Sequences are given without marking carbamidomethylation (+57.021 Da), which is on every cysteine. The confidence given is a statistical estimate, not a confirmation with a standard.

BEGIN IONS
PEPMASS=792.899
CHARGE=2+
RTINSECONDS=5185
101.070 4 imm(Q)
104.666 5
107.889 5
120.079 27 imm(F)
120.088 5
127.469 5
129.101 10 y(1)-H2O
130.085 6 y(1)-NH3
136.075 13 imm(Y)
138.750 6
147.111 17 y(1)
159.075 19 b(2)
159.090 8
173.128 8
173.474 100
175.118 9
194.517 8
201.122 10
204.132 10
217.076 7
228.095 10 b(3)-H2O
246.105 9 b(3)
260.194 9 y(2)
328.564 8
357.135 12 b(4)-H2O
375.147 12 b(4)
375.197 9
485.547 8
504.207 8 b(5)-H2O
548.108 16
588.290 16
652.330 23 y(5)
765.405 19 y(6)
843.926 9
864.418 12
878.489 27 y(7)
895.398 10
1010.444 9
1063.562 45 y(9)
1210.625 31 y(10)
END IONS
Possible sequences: {"TGSEFGQLIDNYIK": 0.99}
Mods: none
Formula: C71H109N17O24
Theoretical neutral mass: 1583.7831 Da
Matched intensity: 52%
Bond coverage: 9 of 13
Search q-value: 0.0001
Observed mass: 1583.783 Da
Residues the ladder does not order: T1-G2, G6-Q7, D10-Y12

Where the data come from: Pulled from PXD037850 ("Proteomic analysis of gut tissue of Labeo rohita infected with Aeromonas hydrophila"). Sampled organism(s): Labeo rohita. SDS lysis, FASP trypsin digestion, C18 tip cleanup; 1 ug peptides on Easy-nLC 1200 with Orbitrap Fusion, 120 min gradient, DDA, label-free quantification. Enzymatic digestion was performed using trypsin. Precursors were fragmented using HCD; instrument: Orbitrap Fusion.